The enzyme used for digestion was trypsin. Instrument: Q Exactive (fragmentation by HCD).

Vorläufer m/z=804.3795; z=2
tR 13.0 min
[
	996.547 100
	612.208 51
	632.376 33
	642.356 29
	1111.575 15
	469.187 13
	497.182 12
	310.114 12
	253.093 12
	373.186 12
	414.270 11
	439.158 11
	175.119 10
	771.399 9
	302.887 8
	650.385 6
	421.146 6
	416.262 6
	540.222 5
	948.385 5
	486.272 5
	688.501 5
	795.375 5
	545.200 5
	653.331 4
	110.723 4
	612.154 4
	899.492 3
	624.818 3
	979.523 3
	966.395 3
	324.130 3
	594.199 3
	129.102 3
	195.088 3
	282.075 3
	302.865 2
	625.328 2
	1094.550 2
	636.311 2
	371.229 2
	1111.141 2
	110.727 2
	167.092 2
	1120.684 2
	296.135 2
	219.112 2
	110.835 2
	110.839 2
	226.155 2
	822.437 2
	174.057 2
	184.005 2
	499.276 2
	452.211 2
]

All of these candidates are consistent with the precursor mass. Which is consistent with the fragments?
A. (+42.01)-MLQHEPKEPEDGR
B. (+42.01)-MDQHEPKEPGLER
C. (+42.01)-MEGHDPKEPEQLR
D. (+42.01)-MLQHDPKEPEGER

Answer: C

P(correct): 99%
Assignments: 167.092 is internal GH-CO, 174.057 is b1+, 175.119 is y1+, 195.088 is internal GH, 226.155 is internal PK, 253.093 is internal HD, 310.114 is internal GHD, 324.130 is internal EGH, 416.262 is y3+, 439.158 is internal EGHD, 469.187 is a4+, 497.182 is b4+, 594.199 is b5-H2O+, 612.208 is b5+, 624.818 is y10++, 625.328 is y5-NH3+, 642.356 is y5+, 653.331 is y11++, 771.399 is y6+, 795.375 is p-H2O++, 899.492 is y7+, 948.385 is b8-H2O+, 966.395 is b8+, 979.523 is y8-NH3+, 996.547 is y8+, 1094.550 is y9-NH3+, 1111.575 is y9+